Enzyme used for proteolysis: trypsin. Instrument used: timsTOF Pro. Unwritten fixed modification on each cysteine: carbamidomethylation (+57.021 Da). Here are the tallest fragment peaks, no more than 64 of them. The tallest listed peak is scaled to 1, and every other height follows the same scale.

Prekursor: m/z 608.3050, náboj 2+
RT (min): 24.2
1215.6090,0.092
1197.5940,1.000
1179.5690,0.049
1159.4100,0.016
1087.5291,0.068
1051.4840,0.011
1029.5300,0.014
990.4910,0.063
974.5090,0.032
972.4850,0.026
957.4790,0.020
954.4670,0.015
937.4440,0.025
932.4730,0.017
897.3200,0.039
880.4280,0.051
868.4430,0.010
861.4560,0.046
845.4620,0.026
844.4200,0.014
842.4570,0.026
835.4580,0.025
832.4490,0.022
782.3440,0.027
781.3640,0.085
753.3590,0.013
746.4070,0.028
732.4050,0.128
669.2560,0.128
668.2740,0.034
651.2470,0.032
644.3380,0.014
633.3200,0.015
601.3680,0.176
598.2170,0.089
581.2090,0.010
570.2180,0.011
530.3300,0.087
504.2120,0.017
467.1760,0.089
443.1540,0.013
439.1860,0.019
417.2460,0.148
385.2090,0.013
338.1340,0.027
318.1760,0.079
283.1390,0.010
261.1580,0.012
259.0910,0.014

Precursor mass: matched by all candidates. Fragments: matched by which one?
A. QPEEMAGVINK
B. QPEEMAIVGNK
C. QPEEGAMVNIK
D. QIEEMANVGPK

QPEEMAIVGNK, labeled B. Matched ions (b and y): 7 for A, 9 for B, 4 for C and 1 for D.

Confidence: 0.99
Marked peaks: 601.3680 -> y6+, 417.2460 -> y4+, 732.4050 -> y7+, 669.2560 -> b6-NH3+, 1215.6090 -> p+, 598.2170 -> b5-NH3+, 467.1760 -> b4-NH3+, 530.3300 -> y5+, 781.3640 -> b7-H2O+, 318.1760 -> y3+, 1087.5291 -> y10+, 990.4910 -> y9+, 880.4280 -> b8-H2O+, 861.4560 -> y8+, 668.2740 -> b6-H2O+, 782.3440 -> b7-NH3+, 338.1340 -> b3-NH3+, 972.4850 -> y9-H2O+, 937.4440 -> b9-H2O+, 259.0910 -> int. EE, 844.4200 -> y8-NH3+, 261.1580 -> y2+, 1051.4840 -> b10-H2O+